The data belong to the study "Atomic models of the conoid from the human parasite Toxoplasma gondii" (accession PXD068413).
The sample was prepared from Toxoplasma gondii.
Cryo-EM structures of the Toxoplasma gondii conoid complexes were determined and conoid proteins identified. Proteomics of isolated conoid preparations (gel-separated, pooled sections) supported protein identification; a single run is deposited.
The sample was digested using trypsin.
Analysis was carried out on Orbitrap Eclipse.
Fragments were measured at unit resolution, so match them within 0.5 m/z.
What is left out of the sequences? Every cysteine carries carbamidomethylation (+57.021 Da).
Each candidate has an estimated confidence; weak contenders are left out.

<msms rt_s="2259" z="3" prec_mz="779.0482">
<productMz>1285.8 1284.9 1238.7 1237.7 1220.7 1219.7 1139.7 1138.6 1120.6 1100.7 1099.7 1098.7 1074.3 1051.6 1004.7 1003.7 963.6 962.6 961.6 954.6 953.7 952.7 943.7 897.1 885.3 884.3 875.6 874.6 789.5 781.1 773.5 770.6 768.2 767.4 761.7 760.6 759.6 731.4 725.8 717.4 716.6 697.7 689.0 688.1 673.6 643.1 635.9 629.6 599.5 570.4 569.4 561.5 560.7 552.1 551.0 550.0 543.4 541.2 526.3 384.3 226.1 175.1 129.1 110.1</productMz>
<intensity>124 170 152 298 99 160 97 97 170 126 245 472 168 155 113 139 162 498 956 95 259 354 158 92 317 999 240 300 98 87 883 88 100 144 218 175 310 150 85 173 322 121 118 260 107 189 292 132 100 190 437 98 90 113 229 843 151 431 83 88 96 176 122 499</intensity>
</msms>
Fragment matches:
175.1: y1
543.4: y5
759.6: y7
874.6: y8
961.6: y9
1098.7: y10
550.0: y10++
599.5: y11++
1284.9: y12
643.1: y12++
884.3: y17++
952.7: y18++
697.7: y20+++
1074.3: y21++
716.6: y21+++
569.4: b6
1051.6: b11
1138.6: b12
1237.7: b13
688.1: b14++
731.4: b15++
897.1: b18++
1120.6: b12-H2O
1219.7: b13-H2O
943.7: y18-H2O++ or y9-H2O
773.5: precursor-H2O+++
110.1: Imm-H
570.4: b6 iso1
760.6: y7 iso1
962.6: y9 iso1
1099.7: y10 iso1
1220.7: b13-H2O iso1
1238.7: b13 iso1
1285.8: y12 iso1
Leading candidate: STGGEHPSQAVSVHSDSELAALR
Chance of being right: 99%
Modified residues: none
Theoretical neutral mass: 2334.1200 Da
Precursor mass error: +1.2 ppm
Bond coverage: 12 of 22
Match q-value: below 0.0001
Neutral mass: 2334.123 Da